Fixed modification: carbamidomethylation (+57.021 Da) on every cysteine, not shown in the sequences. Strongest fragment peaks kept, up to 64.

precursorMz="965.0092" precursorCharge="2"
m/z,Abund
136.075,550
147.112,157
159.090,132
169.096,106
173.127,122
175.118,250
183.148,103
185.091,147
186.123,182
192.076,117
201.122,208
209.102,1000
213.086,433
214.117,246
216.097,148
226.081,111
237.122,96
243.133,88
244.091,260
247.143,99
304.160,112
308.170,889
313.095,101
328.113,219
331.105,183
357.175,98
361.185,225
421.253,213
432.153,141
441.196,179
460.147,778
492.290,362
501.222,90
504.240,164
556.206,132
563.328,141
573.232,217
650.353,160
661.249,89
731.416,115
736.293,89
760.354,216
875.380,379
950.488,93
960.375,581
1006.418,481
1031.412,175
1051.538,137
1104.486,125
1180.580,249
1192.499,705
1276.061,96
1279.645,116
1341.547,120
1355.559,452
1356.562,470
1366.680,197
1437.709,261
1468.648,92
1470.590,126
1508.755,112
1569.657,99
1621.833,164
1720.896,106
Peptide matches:
1. AHVLAASVETATQNFLEK | confident
PTMs: none
Calculated mass: 1928.0003 Da
Bond coverage: 11 of 17
Species: Sparus aurata
Fragment assignments: y1 = 147.112, b2 = 209.102, b3 = 308.170, b4 = 421.253, b5 = 492.290, NFLE internal = 504.240, b6 = 563.328, b7 = 650.353, b8-H2O = 731.416, y8 = 950.488, y9 = 1051.538, y10 = 1180.580, b13 = 1279.645, y12 = 1366.680, y13 = 1437.709, y14 = 1508.755, y15 = 1621.833, y16 = 1720.896

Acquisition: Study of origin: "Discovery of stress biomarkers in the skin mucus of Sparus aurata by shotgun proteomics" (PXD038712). Sample origin: Sparus aurata. Conditions of this sample: material: skin mucus; treatment: hypoxia. The digestion used trypsin. Spectra were acquired on Q Exactive.